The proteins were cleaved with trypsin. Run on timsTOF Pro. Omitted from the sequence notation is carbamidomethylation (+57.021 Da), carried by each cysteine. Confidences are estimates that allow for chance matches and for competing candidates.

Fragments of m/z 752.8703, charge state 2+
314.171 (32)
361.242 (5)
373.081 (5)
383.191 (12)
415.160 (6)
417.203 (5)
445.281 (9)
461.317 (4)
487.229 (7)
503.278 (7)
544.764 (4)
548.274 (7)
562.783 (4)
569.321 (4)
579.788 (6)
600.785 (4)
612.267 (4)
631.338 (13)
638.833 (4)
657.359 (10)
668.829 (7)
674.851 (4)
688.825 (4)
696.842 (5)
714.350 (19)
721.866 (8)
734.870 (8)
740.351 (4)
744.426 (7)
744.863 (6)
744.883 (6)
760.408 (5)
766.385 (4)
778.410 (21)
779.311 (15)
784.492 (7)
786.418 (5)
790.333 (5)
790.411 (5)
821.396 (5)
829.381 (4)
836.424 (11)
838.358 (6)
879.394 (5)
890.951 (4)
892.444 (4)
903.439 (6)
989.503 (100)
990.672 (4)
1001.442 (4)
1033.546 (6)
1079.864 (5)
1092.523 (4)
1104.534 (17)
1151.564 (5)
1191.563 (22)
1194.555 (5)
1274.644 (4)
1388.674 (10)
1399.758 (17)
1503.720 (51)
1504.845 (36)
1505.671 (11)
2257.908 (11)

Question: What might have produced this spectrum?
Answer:
1. [Acetyl]-GLTSDPNFQNLEK (very strong)

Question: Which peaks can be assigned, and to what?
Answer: 503.278 -> y4; 631.338 -> y5; 778.410 -> y6; 892.444 -> y7; 989.503 -> y8; 1104.534 -> y9; 1191.563 -> y10; 314.171 -> b3; 760.408 -> y6-H2O; 1388.674 -> y12-NH3; 383.191 -> b4-H2O; 487.229 -> internal PNFQ